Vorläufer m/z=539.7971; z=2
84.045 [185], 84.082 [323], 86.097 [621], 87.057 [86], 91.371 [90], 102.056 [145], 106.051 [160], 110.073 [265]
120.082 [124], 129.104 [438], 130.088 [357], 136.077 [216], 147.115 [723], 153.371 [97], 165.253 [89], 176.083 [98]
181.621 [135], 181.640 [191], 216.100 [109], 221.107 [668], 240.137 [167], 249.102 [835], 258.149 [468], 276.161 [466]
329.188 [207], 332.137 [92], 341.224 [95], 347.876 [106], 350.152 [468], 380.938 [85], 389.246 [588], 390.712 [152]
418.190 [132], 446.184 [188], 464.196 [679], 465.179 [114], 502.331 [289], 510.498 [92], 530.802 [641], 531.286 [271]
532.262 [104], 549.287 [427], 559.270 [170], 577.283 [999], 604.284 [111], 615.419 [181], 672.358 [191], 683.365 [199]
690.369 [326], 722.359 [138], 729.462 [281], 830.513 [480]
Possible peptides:
1. (pyro)-QHTNIILEK (99%)
PTMs: cyclisation to pyroglutamate on the N-terminus
Share of listed intensity explained: 81%
Bond coverage: 7 of 8
From protein: DNA-directed RNA polymerase subunit beta'' (rpoC2, P56764)
Residues: 1333-1341
Order taken from the database: Q1-H2
Matched peaks:
ion	m/z
a1	84.045
Imm-K-NH3	84.082
Imm-L/I	86.097
Imm-N	87.057
Imm-E	102.056
Imm-H	110.073
y1-H2O	129.104
y1-NH3	130.088
y1	147.115
internal TN	216.100
a2	221.107
b2	249.102
y2-H2O	258.149
y2	276.161
internal TNI	329.188
b3-H2O	332.137
internal NII	341.224
b3	350.152
y3	389.246
b4-H2O	446.184
b4	464.196
y4	502.331
precursor-H2O++	530.802
a5	549.287
b5-H2O	559.270
b5	577.283
y5	615.419
b6-H2O	672.358
b6	690.369
y6	729.462
y7	830.513

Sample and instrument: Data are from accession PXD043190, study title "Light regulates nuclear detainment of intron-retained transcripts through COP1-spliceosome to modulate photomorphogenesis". Species sampled: Arabidopsis thaliana. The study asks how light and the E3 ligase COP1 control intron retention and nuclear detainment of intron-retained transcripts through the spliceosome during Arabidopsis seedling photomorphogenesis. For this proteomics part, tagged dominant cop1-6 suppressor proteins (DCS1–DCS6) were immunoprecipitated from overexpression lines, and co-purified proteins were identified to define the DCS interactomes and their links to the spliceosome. Conditions of this sample: genotype: DCS1 overexpression (YFP tag); treatment: immunoprecipitation bait DCS1 (YFP tag). Proteins were proteolysed with trypsin. Instrument and fragmentation method: Orbitrap Fusion, HCD.